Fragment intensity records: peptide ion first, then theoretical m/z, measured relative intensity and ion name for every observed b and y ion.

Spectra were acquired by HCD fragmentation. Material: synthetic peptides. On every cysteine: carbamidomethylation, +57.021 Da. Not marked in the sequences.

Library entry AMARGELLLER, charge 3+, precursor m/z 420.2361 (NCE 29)
175.119 17 y1
203.085 4 b2
209.126 2 y3++
265.668 2 y4++
304.162 14 y2
417.246 39 y3
493.293 4 y8++
528.812 100 y9++
530.330 21 y4
594.332 51 y10++
616.287 26 b6
643.414 4 y5
729.371 29 b7
829.478 4 y7
842.455 5 b8

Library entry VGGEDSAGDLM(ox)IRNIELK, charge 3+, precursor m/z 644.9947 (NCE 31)
147.113 13 y1
157.097 26 b2
214.119 16 b3
260.197 30 y2
343.161 9 b4
389.239 6 y3
458.188 5 b5
502.324 2 y4
516.797 1 y8++
573.339 14 y9++
616.257 1 b7
616.366 2 y5
630.853 4 y10++
659.363 41 y11++
694.882 34 y12++
738.398 50 y13++
772.468 4 y6
795.911 63 y14++
860.433 10 y15++
888.943 36 y16++
917.454 100 y17++
1032.587 3 y8
1145.671 4 y9
1317.719 4 y11

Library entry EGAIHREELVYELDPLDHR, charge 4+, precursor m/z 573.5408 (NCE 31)
175.119 9 y1
187.071 4 b2
258.108 2 b3
270.648 2 y4++
312.178 64 y2
319.174 100 y5++
376.688 9 y6++
427.205 26 y3
461.723 7 b8++
518.265 25 b9++
540.289 21 y4
567.799 34 b10++
579.283 2 y9++
637.342 81 y5
640.990 2 y15+++
649.330 32 b11++
713.852 45 b12++
752.369 14 y6
770.394 2 b13++
827.907 12 b14++
865.453 5 y7
922.438 2 b8
994.495 2 y8
1017.524 5 y16++
1035.522 7 b9
1134.590 12 b10

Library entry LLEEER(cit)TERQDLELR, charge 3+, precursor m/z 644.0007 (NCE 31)
175.119 4 y1
227.175 30 b2
288.203 16 y2
356.218 4 b3
417.246 2 y3
465.262 5 y7++
529.783 5 y8++
530.330 10 y4
580.307 15 y9++
645.357 2 y5
658.849 9 y10++
723.371 15 y11++
757.378 2 b12++
773.415 2 y6
787.892 29 y12++
821.900 10 b13++
852.413 100 y13++
908.955 24 y14++

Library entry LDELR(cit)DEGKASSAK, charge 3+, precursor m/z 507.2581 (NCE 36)
147.113 29 y1
218.150 16 y2
229.118 47 b2
305.182 12 y3
324.687 7 y7++
358.161 30 b3
389.209 9 y8++
392.214 24 y4
446.722 22 y9++
463.251 40 y5
525.265 7 y10++
581.807 6 y11++
591.346 8 y6
646.328 3 y12++
648.367 43 y7
687.331 1 b13++
703.842 5 y13++
777.410 27 y8
892.437 100 y9
1049.522 5 y10

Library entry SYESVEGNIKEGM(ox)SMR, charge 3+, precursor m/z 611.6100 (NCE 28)
175.119 2 y1
251.103 43 b2
380.145 10 b3
467.177 2 b4
541.260 3 y9++
569.771 25 y10++
597.248 11 y5
634.292 31 y11++
683.826 16 y12++
726.291 10 y6
727.342 74 y13++
791.864 100 y14++
854.386 12 y7

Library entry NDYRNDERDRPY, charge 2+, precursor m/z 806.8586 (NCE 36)
230.077 26 b2
279.134 84 y2
393.140 9 b3
418.206 13 y6++
435.235 24 y3
549.242 41 b4
550.262 7 y4
610.792 10 y9++
667.795 10 b10++
692.324 100 y10++
706.363 9 y5
778.311 62 b6
835.406 18 y6
907.354 20 b7
950.433 6 y7
1064.476 10 y8
1178.482 8 b9

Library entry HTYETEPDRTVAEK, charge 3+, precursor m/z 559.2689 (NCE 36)
147.113 78 y1
239.114 100 b2
276.155 17 y2
347.193 23 y3
352.208 9 y6++
402.177 8 b3
446.261 5 y4
458.248 40 y8++
522.770 4 y9++
531.220 17 b4
547.309 2 y5
565.249 6 b9++
573.293 12 y10++
615.773 10 b10++
632.267 10 b5
637.815 12 y11++
665.307 15 b11++
700.826 16 b12++
703.410 14 y6
719.346 23 y12++
761.310 10 b6
765.347 15 b13++
769.870 17 y13++
818.437 5 y7
915.489 75 y8
1044.532 12 y9
1145.580 27 y10
1274.622 19 y11

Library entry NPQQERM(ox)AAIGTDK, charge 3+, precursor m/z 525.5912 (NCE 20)
147.113 6 y1
212.103 22 b2
340.162 22 b3
377.186 11 b6++
420.209 39 y4
450.703 11 b7++
468.220 11 b4
486.222 22 b8++
489.755 33 y9++
521.740 44 b9++
533.293 56 y5
554.277 61 y10++
578.282 17 b10++
604.330 22 y6
618.306 100 y11++
675.367 11 y7
682.335 78 y12++
714.830 11 b13++
730.862 28 y13++
822.403 6 y8

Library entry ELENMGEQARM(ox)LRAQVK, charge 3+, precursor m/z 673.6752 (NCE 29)
147.113 12 y1
243.134 25 b2
372.177 4 b3
608.851 5 y10++
673.372 30 y11++
701.883 89 y12++
767.403 35 y13++
824.424 72 y14++
888.946 100 y15++
936.956 5 b16++
945.488 6 y16++

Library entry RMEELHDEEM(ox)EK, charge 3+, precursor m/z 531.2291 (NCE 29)
147.113 28 y1
276.155 9 y2
398.692 44 b6++
417.191 12 b3
423.191 8 y3
456.206 46 b7++
467.185 64 y7++
520.727 24 b8++
523.727 53 y8++
546.234 94 b4
552.233 10 y4
585.248 45 b9++
658.766 26 b10++
659.318 100 b5
681.276 22 y5
723.287 30 b11++
796.303 72 y6
933.362 11 y7